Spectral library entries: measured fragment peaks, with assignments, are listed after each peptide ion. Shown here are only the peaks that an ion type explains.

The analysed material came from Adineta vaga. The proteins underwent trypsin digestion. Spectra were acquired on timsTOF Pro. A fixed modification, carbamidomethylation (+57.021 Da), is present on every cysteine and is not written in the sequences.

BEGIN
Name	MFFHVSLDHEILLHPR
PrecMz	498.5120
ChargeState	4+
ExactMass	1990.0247
| peak_mz | intensity | label |
| :-: | :-: | :-: |
| 251.1221 | 14 | a2 |
| 356.2164 | 14 | internal-EIL |
| 377.2063 | 17 | y9 3+ |
| 409.2293 | 54 | y3 |
| 522.3123 | 59 | y4 |
| 620.6632 | 17 | y15 3+ |
| 635.4042 | 41 | y5 |
| 665.3649 | 27 | y11 2+ |
| 714.8990 | 25 | y12 2+ |
| 748.4852 | 100 | y6 |
| 877.5210 | 25 | y7 |
| 1014.5836 | 22 | y8 |
END
How sure: confident

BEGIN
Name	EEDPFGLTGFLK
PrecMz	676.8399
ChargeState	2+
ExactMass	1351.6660
| peak_mz | intensity | label |
| :-: | :-: | :-: |
| 231.0970 | 7 | a2 |
| 241.0813 | 6 | b2-H2O |
| 260.1962 | 4 | y2 |
| 356.1099 | 14 | b3-H2O |
| 374.1214 | 6 | b3 |
| 407.2678 | 4 | y3 |
| 415.2340 | 10 | internal-PFGL |
| 441.7627 | 4 | y8 2+ |
| 453.1625 | 16 | b4-H2O |
| 464.2880 | 19 | y4 |
| 490.2841 | 49 | y9 2+ |
| 547.8004 | 5 | y10 2+ |
| 565.3344 | 44 | y5 |
| 573.3040 | 4 | internal-PFGLTG |
| 600.2327 | 13 | b5-H2O |
| 657.2525 | 10 | b6-H2O |
| 735.4409 | 100 | y7 |
| 788.3474 | 4 | b7 |
| 882.5091 | 50 | y8 |
| 961.5532 | 5 | y9-H2O |
| 979.5605 | 66 | y9 |
| 1094.5854 | 26 | y10 |
END
How sure: confident